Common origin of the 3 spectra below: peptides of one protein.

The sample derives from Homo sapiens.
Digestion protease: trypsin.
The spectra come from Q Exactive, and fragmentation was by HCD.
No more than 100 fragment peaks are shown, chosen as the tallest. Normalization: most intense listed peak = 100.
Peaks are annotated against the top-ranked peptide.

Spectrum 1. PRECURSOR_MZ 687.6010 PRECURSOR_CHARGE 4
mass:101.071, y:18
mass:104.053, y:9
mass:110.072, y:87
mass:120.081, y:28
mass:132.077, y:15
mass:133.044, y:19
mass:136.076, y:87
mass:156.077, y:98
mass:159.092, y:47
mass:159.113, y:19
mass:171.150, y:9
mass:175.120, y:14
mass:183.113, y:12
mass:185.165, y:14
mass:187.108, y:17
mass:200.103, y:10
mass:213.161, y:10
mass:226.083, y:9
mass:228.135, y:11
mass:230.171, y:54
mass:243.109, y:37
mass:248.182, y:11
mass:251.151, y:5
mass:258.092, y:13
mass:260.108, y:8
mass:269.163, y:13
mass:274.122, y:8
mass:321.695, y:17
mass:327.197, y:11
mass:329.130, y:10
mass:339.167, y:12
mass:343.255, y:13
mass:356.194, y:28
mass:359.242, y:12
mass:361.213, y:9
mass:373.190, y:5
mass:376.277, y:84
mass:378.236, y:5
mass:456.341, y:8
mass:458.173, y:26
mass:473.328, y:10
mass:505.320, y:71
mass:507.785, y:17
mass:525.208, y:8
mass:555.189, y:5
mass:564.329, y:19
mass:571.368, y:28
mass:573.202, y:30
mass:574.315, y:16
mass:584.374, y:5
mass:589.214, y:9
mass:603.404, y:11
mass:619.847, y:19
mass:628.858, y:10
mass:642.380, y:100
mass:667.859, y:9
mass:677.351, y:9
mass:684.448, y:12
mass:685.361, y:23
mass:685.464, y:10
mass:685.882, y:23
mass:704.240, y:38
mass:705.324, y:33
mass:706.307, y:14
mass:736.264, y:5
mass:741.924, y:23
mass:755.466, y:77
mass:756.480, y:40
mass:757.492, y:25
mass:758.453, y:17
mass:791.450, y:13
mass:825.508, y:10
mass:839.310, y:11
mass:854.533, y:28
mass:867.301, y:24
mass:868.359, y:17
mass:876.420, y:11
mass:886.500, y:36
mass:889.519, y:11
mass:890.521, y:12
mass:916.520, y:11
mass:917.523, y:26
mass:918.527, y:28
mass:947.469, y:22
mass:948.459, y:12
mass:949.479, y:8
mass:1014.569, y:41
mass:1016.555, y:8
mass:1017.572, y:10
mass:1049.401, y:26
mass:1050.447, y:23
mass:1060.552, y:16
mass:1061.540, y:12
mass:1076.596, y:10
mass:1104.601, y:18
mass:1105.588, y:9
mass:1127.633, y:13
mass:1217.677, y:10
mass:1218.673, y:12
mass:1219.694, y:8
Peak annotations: 642.380 [y3]; 136.076 [imm Y]; 110.072 [imm H]; 376.277 [y1]; 755.466 [y4]; 505.320 [y2]; 230.171 [cleaved tag]; 1014.569 [y6]; 704.240 [b6]; 573.202 [int(PC[Carbamidomethyl]AED)]; 356.194 [int(LNQ)]; 854.533 [y5]; 458.173 [int(PC[Carbamidomethyl]AE)]; 1049.401 [b9-H2O]; 867.301 [b7]; 741.924 [y10^2]; 564.329 [y7^2]; 133.044 [imm C(cam)]; 619.847 [y8-NH3^2]; 101.071 [imm Q]; 507.785 [y6^2]; 321.695 [y3^2]; 791.450 [y11^2]; 839.310 [a7]; 329.130 [int(PC[Carbamidomethyl]A)]; 589.214 [b5]; 104.053 [imm M]; 378.236 [y4^2]; 736.264 [int(PC[Carbamidomethyl]AEDY)]; 373.190 [int(LC[Carbamidomethyl]V)]
ID: MPC[Carbamidomethyl]AEDYLSVVLNQLC[Carbamidomethyl]VLHEK[TMT6plex] (prob. 0.99)

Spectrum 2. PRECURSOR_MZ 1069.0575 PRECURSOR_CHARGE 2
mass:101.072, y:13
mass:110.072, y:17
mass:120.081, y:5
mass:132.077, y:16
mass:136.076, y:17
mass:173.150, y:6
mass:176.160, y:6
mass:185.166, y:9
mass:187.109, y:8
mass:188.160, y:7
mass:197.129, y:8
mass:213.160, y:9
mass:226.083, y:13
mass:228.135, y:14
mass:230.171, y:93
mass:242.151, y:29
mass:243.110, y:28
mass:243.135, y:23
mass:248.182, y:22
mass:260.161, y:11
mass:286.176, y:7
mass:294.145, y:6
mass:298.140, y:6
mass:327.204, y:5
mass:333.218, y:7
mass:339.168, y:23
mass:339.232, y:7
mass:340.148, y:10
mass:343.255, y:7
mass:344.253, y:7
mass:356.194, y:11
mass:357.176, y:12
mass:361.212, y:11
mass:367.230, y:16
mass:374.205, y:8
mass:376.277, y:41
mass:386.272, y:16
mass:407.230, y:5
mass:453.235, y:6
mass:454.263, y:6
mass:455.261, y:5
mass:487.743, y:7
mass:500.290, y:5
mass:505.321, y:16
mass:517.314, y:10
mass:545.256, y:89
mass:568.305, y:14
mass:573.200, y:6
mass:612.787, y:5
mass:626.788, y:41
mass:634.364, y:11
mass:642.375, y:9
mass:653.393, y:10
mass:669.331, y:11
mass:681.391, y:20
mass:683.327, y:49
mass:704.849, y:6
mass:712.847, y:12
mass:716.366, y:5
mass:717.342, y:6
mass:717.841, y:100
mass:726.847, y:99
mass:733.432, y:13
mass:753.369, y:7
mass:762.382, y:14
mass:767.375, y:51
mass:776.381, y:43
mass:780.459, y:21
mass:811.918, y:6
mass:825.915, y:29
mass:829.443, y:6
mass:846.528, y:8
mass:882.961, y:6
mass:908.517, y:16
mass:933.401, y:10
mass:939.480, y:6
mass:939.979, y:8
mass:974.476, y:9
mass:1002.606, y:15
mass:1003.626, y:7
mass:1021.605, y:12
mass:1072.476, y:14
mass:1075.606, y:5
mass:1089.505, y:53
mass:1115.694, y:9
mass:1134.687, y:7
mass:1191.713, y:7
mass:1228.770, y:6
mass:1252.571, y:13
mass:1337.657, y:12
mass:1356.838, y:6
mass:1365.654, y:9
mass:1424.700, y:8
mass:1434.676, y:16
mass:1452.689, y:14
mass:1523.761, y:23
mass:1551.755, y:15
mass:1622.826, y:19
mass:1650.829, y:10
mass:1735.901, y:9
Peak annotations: 717.841 [b10-H2O^2]; 726.847 [b10^2]; 230.171 [cleaved tag]; 1089.505 [b7]; 767.375 [b11-H2O^2]; 683.327 [b9^2]; 776.381 [b11^2]; 626.788 [b8^2]; 242.151 [y2-H2O]; 825.915 [b12^2]; 243.110 [int(NQ)]; 243.135 [y2-NH3]; 1523.761 [a11]; 1622.826 [a12]; 136.076 [imm Y]; 1434.676 [b10-H2O]; 386.272 [b1]; 1551.755 [b11]; 1452.689 [b10]; 1072.476 [b7-NH3]; 228.135 [int(LN)]; 1252.571 [b8]; 101.072 [imm Q]; 1337.657 [a9]; 357.176 [y3-NH3]; 356.194 [y3-H2O]; 260.161 [y2]; 1650.829 [b12]; 517.314 [b2]; 213.160 [int(VL)]; 1365.654 [b9]; 974.476 [b6]; 185.166 [int(VL-CO)]; 939.979 [b14^2+i]; 187.109 [int(SV)]; 1424.700 [a10]; 374.205 [y3]; 286.176 [int(SVV)]; 939.480 [b14^2]; 573.200 [int(PC[Carbamidomethyl]AED)]; 327.204 [int(VLN)]; 455.261 [int(VLNQ)]; 500.290 [b2-NH3]
ID: [TMT6plex]-RMPC[Carbamidomethyl]AEDYLSVVLNQL (prob. 0.99)

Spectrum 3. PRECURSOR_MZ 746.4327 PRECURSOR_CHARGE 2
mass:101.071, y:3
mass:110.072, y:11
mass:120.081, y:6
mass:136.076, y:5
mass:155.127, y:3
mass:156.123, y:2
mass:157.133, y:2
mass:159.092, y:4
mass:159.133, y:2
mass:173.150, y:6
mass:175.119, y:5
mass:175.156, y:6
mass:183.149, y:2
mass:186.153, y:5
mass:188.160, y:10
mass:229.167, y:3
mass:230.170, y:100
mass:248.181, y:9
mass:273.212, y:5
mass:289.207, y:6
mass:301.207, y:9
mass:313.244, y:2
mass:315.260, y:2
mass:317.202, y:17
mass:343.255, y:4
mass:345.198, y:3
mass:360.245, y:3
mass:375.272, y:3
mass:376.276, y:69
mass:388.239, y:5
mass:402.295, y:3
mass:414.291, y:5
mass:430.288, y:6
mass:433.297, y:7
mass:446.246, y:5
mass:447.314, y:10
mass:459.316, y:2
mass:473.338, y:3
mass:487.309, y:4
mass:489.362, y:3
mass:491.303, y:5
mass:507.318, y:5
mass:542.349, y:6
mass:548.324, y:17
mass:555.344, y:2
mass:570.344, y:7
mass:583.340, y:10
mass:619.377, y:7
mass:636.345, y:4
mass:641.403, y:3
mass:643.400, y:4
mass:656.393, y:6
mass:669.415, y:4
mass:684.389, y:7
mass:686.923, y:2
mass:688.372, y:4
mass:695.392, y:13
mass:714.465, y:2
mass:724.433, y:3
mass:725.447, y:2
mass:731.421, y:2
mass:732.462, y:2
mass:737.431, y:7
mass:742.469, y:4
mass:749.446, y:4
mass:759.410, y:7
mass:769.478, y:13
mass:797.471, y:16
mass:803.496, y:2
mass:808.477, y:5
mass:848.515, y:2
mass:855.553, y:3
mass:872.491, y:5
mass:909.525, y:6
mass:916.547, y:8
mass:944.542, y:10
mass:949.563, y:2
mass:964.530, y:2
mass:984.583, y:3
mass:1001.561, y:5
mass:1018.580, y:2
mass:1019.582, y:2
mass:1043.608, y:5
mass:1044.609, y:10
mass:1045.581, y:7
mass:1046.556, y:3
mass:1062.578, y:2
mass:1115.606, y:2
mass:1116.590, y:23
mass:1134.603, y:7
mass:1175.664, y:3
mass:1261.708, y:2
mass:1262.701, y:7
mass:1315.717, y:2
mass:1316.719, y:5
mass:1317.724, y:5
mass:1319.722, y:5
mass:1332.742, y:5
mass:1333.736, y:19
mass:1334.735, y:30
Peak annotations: 230.170 [cleaved tag]; 376.276 [y1]; 1116.590 [b8]; 548.324 [y3]; 317.202 [b1]; 797.471 [b5]; 769.478 [a5]; 695.392 [y4]; 110.072 [imm H]; 583.340 [b3]; 944.542 [b6]; 916.547 [a6]; 684.389 [b4]; 737.431 [precursor-H2O^2]; 289.207 [a1]; 656.393 [a4]; 120.081 [imm F]; 430.288 [b2]; 909.525 [y6]; 491.303 [y2]; 808.477 [y5]; 1001.561 [b7]; 402.295 [a2]; 1175.664 [y8]; 1062.578 [y7]; 555.344 [a3]
ID: [TMT6plex]-SLH[Oxidation]TLFGDK[TMT6plex] (prob. 0.90)

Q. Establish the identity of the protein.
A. Albumin (ALB, P02768).

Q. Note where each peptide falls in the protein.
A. SLHTLFGDK (89-97), RMPCAEDYLSVVLNQL (469-484), MPCAEDYLSVVLNQLCVLHEK (470-490).

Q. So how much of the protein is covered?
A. The coverage comes to 31 of 609 residues, or 5%.